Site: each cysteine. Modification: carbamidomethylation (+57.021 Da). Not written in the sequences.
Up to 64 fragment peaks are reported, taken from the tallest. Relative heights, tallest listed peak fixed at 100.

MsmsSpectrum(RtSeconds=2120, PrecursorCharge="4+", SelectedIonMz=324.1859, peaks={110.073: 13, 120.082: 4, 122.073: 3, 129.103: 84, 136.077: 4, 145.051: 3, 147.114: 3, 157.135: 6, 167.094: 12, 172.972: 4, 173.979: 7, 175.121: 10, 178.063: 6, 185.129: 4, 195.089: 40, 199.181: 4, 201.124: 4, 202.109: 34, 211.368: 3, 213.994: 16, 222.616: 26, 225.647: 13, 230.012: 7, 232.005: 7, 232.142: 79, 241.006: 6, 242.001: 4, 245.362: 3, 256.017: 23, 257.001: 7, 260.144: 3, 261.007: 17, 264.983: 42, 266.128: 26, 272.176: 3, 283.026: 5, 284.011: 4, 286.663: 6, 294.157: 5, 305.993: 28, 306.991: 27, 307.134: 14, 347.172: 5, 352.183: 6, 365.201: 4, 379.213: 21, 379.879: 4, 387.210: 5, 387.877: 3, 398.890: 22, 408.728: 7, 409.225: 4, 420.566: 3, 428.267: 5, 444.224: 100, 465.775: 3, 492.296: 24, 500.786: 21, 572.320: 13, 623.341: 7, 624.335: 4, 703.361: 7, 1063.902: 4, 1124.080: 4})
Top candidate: VGHALLMKPDGR (confidence 99%)
Mods: none
Chemical formula: C56H96N18O15S
Calculated mass: 1292.7023 Da
Mass error: +9.4 ppm
Intensity explained: 59%
Protein match: Cytochrome P450 4V2 (CYP4V2, Q6ZWL3)
Position in protein: 60-71
Species: Homo sapiens
Neutral mass: 1292.714 Da
Residues whose order the peaks leave open: none
Matched peaks: {"y4": 444.224, "a2": 129.103, "y2": 232.142, "int. GH": 195.089, "y4²⁺": 222.616, "int. GHA": 266.128, "y11³⁺": 398.890, "int. GHAL": 379.213, "y9²⁺": 500.786, "y5": 572.320, "immonium H": 110.073, "int. GH-CO": 167.094, "y1": 175.121, "y6": 703.361, "y7²⁺": 408.728, "y6²⁺": 352.183, "int. AL-CO": 157.135, "y5²⁺": 286.663, "b3": 294.157, "y3": 347.172, "y10³⁺": 379.879, "int. AL": 185.129, "b4": 365.201, "int. MK": 260.144, "b9-NH3²⁺": 465.775}

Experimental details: The sample was sourced from Homo sapiens. Fragmentation type: HCD.